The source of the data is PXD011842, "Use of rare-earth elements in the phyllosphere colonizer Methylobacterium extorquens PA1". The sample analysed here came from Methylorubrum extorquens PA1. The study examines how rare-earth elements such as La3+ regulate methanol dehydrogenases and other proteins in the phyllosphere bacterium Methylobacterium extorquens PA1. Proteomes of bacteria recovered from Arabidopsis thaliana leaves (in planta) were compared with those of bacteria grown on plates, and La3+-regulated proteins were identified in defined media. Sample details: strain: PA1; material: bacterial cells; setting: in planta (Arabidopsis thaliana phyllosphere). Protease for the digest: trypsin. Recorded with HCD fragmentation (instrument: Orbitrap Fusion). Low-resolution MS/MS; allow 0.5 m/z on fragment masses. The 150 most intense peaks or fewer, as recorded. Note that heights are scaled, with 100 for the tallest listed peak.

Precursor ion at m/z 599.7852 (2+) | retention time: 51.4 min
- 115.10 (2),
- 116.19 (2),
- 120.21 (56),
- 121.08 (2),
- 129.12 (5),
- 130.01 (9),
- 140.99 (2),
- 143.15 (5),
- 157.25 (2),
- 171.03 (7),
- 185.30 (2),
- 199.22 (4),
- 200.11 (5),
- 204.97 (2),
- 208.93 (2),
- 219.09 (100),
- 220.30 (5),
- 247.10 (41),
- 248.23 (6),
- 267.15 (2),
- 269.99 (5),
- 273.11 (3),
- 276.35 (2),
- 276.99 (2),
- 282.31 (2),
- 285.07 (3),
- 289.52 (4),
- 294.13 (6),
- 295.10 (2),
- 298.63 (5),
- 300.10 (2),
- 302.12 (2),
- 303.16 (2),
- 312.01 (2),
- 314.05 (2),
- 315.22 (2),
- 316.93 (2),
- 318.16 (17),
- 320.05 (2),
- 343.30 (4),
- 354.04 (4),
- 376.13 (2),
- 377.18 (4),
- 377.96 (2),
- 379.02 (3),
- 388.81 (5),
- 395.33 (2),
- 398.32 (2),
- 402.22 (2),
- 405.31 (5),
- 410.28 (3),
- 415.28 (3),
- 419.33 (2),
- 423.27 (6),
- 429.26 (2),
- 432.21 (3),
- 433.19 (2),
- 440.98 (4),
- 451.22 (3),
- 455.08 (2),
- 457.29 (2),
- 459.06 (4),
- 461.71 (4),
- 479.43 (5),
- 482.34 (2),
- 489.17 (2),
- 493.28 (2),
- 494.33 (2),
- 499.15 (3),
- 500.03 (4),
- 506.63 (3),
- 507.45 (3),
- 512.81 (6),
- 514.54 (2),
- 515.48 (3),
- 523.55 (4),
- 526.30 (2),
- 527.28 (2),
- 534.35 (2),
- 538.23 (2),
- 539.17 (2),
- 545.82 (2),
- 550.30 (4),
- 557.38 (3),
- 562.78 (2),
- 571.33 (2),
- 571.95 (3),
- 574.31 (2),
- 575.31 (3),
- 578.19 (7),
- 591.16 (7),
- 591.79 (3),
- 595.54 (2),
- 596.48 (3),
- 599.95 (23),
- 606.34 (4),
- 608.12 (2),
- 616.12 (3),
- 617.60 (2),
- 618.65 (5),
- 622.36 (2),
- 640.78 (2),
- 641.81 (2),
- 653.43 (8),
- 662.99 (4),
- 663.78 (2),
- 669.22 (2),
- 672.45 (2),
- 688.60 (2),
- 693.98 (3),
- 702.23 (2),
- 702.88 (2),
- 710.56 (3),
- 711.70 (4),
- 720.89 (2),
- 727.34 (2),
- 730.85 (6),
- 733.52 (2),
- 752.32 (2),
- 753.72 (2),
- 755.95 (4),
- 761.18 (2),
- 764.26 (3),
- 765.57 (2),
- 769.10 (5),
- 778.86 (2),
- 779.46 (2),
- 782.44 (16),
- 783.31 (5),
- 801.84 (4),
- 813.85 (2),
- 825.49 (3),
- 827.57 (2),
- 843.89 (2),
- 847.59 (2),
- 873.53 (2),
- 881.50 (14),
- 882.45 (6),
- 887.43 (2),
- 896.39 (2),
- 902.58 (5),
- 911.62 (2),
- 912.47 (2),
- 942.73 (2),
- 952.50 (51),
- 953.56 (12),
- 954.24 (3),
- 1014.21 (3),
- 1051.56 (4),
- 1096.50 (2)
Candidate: FVAVEDDEFK, probability 99%
Theoretical neutral mass: 1197.5554 Da
Precursor mass error: +0.4 ppm
Explained intensity: 39%
Bonds covered: 7 of 9
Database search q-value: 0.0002
Neutral mass: 1197.556 Da
Residues whose order the peaks leave open: E8-K10
Ions assigned: 219.09 [a2], 952.50 [y8], 247.10 [b2], 318.16 [b3], 782.44 [y6], 881.50 [y7], 953.56 [y8 iso1], 130.01 [y1-NH3], 653.43 [y5], 882.45 [y7 iso1], 423.27 [y3], 783.31 [y6 iso1], 1051.56 [y9], 887.43 [b8-H2O], 538.23 [y4]